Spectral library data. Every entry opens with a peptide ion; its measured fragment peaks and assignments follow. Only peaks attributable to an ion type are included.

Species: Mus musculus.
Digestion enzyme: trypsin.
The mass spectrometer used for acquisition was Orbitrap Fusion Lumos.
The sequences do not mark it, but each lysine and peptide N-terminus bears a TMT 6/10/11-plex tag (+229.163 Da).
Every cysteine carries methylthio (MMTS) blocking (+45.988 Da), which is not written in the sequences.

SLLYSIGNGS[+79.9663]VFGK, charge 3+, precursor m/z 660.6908
120.080	32	F immonium
136.075	11	Y immonium
230.170	38	tag ion
317.202	6	b1
376.275	40	y1
430.285	16	b2
433.296	73	y2
543.369	34	b3
580.364	100	y3
679.434	9	y4
706.432	33	b4
775.453	24	b5-H2O
793.464	49	b5
805.476	8	y6-H3PO4
878.552	5	a6
888.537	9	b6-H2O
906.547	9	b6
963.569	14	b7
976.538	8	y8-H3PO4
1203.653	5	b10-H3PO4
1204.655	7	b10-H3PO4 isotope
Reliability: high, 99%

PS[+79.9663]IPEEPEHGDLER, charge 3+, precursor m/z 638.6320
102.055	17	E immonium
110.071	37	H immonium
175.119	41	y1
199.107	16	int. PE-CO
227.102	20	int. PE
230.170	61	tag ion
356.145	12	int. PEE
363.680	62	y6++
396.244	30	b2-H3PO4
417.245	32	y3
476.727	36	y8++
494.221	9	b2
509.328	100	b3-H3PO4
532.243	23	y9-H2O++
589.293	67	y5
605.974	32	prec-H3PO4+++
607.305	22	b3
654.297	14	y11++
726.352	59	y6
735.423	21	b5-H3PO4
833.399	19	b5
855.395	28	y7
864.465	32	b6-H3PO4
952.446	63	y8
962.442	25	b6
1307.583	14	y11
Reliability: high, 99%

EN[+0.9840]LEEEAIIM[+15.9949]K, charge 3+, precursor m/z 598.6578
102.055	27	E immonium
230.170	31	tag ion
241.081	13	int. EE-H2O
259.092	14	int. EE
318.701	18	y3++
376.275	57	y1
459.312	55	y2-CH4SO
474.239	19	b2
523.310	70	y2
572.396	53	y3-CH4SO
587.323	29	b3
636.395	58	y3
685.481	11	y4-CH4SO
716.366	51	b4
749.479	11	y4
845.408	68	b5
946.455	8	a6
974.450	71	b6
1017.492	8	a7
1045.488	100	b7
1158.571	17	b8
Reliability: high, 98%

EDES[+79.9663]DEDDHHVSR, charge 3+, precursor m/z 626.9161
110.071	30	H immonium
175.118	9	y1
249.642	10	y4++
262.150	13	y2
318.171	28	y5++
359.212	4	b1
361.218	24	y3
366.679	5	y6-H2O++
375.684	9	y6++
433.198	5	y7++
474.238	15	b2
488.714	11	y8-H2O++
497.719	7	y8++
498.277	44	y4
594.256	100	prec-H3PO4+++
603.281	4	b3
635.336	8	y5
642.246	5	b9-H3PO4++
710.775	6	b10-H3PO4++
750.363	4	y6
787.329	25	b5-H3PO4
865.388	5	y7
916.372	6	b6-H3PO4
1031.398	12	b7-H3PO4
1146.424	36	b8-H3PO4
1283.483	8	b9-H3PO4
Reliability: high, 99%

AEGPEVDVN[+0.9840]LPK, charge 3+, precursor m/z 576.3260
187.107	7	int. VD-CO
215.102	12	int. VD
230.170	34	tag ion
237.167	14	y2++
301.207	4	b1
330.129	5	int. DVN[+0.9840]
376.275	57	y1
402.254	3	a2
430.249	6	b2
473.328	100	y2
487.271	14	b3
586.411	9	y3
685.373	4	a5
701.438	12	y4
713.366	48	b5
812.434	9	b6
927.460	38	b7
1141.555	31	b9
Reliability: high, 99%